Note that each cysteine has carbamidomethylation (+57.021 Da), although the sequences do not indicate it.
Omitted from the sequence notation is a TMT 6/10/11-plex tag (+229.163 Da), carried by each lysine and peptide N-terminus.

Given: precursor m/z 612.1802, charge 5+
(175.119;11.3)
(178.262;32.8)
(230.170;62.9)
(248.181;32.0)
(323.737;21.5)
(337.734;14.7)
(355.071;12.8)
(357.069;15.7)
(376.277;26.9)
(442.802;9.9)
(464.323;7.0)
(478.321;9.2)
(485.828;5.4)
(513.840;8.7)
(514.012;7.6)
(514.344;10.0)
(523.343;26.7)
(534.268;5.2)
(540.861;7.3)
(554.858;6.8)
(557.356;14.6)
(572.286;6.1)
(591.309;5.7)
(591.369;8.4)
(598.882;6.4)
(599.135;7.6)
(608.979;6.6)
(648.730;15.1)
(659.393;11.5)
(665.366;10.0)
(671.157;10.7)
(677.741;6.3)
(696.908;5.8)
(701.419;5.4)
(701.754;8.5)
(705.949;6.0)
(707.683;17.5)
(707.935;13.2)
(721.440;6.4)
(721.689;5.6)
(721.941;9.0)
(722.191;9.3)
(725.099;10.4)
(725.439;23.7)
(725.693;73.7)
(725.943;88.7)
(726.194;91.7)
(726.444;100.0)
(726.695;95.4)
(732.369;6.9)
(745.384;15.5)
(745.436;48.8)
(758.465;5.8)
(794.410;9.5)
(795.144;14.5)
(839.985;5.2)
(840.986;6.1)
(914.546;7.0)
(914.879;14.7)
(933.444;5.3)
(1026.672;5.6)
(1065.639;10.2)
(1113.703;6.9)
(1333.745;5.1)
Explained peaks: 376.277 y1+ +K, 665.366 y4+ +SSD, 794.410 y5+ +E, 696.908 y9++, 745.436 y10++ +P, 648.730 y12+++ +PK, 677.741 y13+++ +S, 701.419 y14+++ +A, 725.099 y15+++ +A, 795.144 y17+++ +PL, 337.734 b2++ +SK, 442.802 b4++ +PL, 478.321 b5++ +A, 1026.672 b6+ +A, 513.840 b6++, 1113.703 b7+ +S, 557.356 b7++, 523.343 b9+++ +PK, 659.393 y8-H2O++, 230.170 whole tag, 514.344 b6++ iso1, 701.754 y14+++ iso1, 725.439 y15+++ iso1
Rank 1: SKPLAASPKPGALKESSDK
Match confidence: 99%
Next best: none
Elemental formula: C123[13C]20H243N28[15N]5O38 | Calculated mass: 3055.8620 Da | Bonds covered: 10 of 18 | Precursor neutral mass: 3055.865 Da | Order not shown by the fragments: S1-K2, P3-L4, P8-K9, G11-K14, S16-D18

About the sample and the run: Material from Cricetulus griseus was analysed. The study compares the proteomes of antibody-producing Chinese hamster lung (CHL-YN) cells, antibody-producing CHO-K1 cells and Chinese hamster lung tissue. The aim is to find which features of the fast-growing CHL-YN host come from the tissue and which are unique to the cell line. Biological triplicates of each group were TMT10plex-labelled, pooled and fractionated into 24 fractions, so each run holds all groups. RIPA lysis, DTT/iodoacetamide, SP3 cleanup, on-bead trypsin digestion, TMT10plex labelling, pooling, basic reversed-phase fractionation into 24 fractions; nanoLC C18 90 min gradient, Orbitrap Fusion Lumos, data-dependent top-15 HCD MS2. Sample details: tmt channels: CHO-K1-IgG cells, CHL-YN-IgG cells, lung tissue (triplicates); fraction: 24. Digestion of the proteins employed trypsin. The mass spectrometer used was Orbitrap Fusion Lumos, with HCD as the fragmentation method.